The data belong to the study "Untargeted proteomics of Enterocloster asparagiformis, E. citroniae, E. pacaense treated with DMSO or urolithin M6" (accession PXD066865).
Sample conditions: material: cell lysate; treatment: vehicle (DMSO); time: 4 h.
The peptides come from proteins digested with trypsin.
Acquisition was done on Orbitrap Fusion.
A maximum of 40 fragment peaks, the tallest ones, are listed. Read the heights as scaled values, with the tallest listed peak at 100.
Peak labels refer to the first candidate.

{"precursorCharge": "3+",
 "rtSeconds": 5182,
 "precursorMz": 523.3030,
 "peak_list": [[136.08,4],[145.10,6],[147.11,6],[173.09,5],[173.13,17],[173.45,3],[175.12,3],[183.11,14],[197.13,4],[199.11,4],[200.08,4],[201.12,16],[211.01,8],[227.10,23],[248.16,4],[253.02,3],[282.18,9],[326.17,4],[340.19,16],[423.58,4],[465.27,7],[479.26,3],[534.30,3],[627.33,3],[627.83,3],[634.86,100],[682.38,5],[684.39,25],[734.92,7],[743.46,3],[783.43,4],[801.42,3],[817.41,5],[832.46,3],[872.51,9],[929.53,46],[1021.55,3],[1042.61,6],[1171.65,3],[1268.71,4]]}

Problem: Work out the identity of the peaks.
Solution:
  147.11 y1
  248.16 y2
  929.53 y8
  465.27 y8++
  1042.61 y9
  1171.65 y10
  1268.71 y11
  634.86 y11++
  423.58 y11+++
  684.39 y12++
  734.92 y13++
  201.12 b2
  183.11 b2-H2O
  282.18 b3-H2O
  173.13 a2
  197.13 internal-VP
  199.11 internal-PE-CO
  227.10 internal-PE
  326.17 internal-VPE
  340.19 internal-PEI
  682.38 internal-PDKEVL

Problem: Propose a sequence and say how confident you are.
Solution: VTVPEIPDKEVLTK (prob. 0.99)